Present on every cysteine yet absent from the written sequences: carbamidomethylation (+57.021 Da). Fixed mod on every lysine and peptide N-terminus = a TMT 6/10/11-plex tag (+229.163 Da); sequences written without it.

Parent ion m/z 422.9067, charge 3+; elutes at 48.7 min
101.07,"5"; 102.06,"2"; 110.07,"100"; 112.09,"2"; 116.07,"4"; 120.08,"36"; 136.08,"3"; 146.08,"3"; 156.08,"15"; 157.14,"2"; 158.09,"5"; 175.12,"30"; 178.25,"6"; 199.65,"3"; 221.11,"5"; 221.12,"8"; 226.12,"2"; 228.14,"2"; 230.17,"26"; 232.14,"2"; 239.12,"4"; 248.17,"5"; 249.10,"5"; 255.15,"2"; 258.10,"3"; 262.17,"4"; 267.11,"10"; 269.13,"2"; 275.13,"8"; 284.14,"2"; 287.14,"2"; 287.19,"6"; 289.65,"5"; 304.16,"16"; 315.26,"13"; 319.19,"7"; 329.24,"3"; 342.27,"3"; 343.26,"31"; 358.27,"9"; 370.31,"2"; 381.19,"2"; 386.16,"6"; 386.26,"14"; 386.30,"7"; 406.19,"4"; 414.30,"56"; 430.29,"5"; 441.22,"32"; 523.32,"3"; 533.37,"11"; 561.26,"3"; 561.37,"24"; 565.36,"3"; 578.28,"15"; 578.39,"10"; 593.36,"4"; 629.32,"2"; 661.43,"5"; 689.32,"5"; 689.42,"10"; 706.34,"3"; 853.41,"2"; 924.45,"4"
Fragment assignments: y1 at 175.12; y2 at 304.16; y3 at 441.22; y3^2+ at 221.12; y4 at 578.28; y4^2+ at 289.65; y5 at 706.34; y6 at 853.41; y7 at 924.45; b1 at 343.26; b2 at 414.30; b3 at 561.37; b4 at 689.42; y1-NH3 at 158.09; y2-NH3 at 287.14; y4-NH3 at 561.26; y5-NH3 at 689.32; a1 at 315.26; a2 at 386.30; a3 at 533.37; a4 at 661.43; HE-CO internal at 239.12; HE-H2O internal at 249.10; HE internal at 267.11; HH internal at 275.13; imm Q at 101.07; imm E at 102.06; imm H at 110.07; imm R-NH3 at 112.09; imm F at 120.08; whole tag at 230.17
Putative peptide: IAFQHHER (99%)
Modified residues: only the fixed ones; Formula: C54[13C]4H88N17[15N]O14; Mass error: +11.9 ppm; Matched intensity: 76%; Cleavages seen: 7 of 7; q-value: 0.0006; Protein: Metal dependent phosphohydrolase (Dhaf_1030, B8FZL6); Residues: 212-219; Species: Desulfitobacterium hafniense; Measured neutral mass: 1265.698 Da

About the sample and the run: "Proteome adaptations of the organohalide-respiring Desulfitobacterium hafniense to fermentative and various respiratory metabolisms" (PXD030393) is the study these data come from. Species of origin: Desulfitobacterium hafniense DCB-2. Sample conditions: strain: DCB-2; material: cells; extract: OFF-Gel peptide fraction; fraction: 10. Enzyme: trypsin. Setup: Orbitrap Fusion Lumos, HCD.